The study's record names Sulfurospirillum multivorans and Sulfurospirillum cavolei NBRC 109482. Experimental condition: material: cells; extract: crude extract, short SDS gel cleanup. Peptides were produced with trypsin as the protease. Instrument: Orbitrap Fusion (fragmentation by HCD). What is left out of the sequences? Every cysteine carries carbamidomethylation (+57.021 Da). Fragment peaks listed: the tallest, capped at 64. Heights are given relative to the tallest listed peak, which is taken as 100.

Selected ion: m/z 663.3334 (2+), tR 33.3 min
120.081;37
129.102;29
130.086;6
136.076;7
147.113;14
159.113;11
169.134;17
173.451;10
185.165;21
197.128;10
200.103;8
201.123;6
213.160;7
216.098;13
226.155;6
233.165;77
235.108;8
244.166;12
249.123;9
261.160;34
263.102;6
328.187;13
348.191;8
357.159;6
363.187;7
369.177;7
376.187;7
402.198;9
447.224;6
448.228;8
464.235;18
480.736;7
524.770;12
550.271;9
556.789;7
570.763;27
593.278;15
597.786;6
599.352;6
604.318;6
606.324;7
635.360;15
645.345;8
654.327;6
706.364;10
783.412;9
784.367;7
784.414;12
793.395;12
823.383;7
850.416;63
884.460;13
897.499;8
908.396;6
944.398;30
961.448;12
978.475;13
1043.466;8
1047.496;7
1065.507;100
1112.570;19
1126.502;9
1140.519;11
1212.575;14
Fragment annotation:
1065.507,y(10)
233.165,a(2)
850.416,y(8)
120.081,immonium F
261.160,b(2)
129.102,y(1)-18
464.235,y(4)
593.278,y(5)
147.113,y(1)
1212.575,y(11)
978.475,y(9)
216.098,int SQ
793.395,y(7)
961.448,y(9)-17
706.364,y(6)
348.191,b(3)
235.108,int FS
363.187,y(3)
1047.496,b(10)-17
480.736,y(9)-18^2+
597.786,y(11)-18^2+
130.086,y(1)-17
654.327,precursor-18^2+
201.123,int SI
Possible peptides:
* IFSQGSIETTDK | 99%
Formula: C57H92N14O22
Calculated monoisotopic mass: 1324.6511 Da
Mass error: +0.9 ppm
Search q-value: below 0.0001
From protein: Flagellar hook protein FlgE (flgE, A0AA86E145)
Position in protein: 61-72